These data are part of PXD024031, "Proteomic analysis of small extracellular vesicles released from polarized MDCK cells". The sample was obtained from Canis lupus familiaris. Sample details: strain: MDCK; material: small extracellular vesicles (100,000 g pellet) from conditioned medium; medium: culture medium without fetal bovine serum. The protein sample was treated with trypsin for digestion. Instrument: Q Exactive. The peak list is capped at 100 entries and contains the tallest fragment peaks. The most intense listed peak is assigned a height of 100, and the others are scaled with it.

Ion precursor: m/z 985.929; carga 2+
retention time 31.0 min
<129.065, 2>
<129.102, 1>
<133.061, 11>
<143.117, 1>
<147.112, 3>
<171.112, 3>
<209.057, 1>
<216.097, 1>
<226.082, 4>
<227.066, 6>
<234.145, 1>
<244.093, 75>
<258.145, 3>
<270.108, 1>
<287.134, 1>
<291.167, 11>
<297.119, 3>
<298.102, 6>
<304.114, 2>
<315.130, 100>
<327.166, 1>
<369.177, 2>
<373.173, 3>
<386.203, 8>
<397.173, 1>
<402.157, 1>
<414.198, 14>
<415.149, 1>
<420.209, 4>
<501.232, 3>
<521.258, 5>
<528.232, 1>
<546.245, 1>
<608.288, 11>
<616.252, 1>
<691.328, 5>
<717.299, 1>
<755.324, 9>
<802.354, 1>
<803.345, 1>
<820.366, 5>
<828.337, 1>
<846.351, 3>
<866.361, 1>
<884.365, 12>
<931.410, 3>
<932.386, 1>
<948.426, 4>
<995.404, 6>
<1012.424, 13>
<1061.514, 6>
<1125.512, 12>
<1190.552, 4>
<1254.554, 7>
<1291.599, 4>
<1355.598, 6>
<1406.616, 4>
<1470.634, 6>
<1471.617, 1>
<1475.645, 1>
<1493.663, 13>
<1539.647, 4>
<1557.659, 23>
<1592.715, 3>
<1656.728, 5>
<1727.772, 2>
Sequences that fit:
1. DQAVSDTELQEM[+15.9949]STEGSK (prob. 99%)
Mods: oxidation on M12
Bonds covered: 16 of 17
From protein: Clusterin (CLU, P25473)
Protein positions: 23-40
Protein's organism: Canis lupus
Observed mass: 1969.843 Da
Termini: one end was not made by the enzyme
Ion assignments:
* 129.102 = y(1)-H2O
* 143.117 = int AV-CO
* 147.112 = y(1)
* 171.112 = int AV
* 216.097 = a(2)
* 226.082 = b(2)-H2O
* 227.066 = b(2)-NH3
* 234.145 = y(2)
* 244.093 = b(2)
* 258.145 = int AVS
* 287.134 = a(3)
* 291.167 = y(3)
* 297.119 = b(3)-H2O
* 298.102 = b(3)-NH3
* 304.114 = int SDT
* 315.130 = b(3)
* 373.173 = int AVSD
* 386.203 = a(4)
* 397.173 = b(4)-NH3
* 414.198 = b(4)
* 420.209 = y(4)
* 501.232 = b(5)
* 521.258 = y(5)
* 608.288 = y(6)
* 616.252 = b(6)
* 691.328 = y(7)-CH4SO
* 717.299 = b(7)
* 755.324 = y(7)
* 820.366 = y(8)-CH4SO
* 828.337 = b(8)-H2O
* 846.351 = b(8)
* 866.361 = y(8)-H2O
* 884.365 = y(8)
* 948.426 = y(9)-CH4SO
* 995.404 = y(9)-NH3
* 1012.424 = y(9)
* 1061.514 = y(10)-CH4SO
* 1125.512 = y(10)
* 1190.552 = y(11)-CH4SO
* 1254.554 = y(11)
* 1291.599 = y(12)-CH4SO
* 1355.598 = y(12)
* 1470.634 = y(13)
* 1493.663 = y(14)-CH4SO
* 1539.647 = y(14)-H2O
* 1557.659 = y(14)
* 1656.728 = y(15)
* 1727.772 = y(16)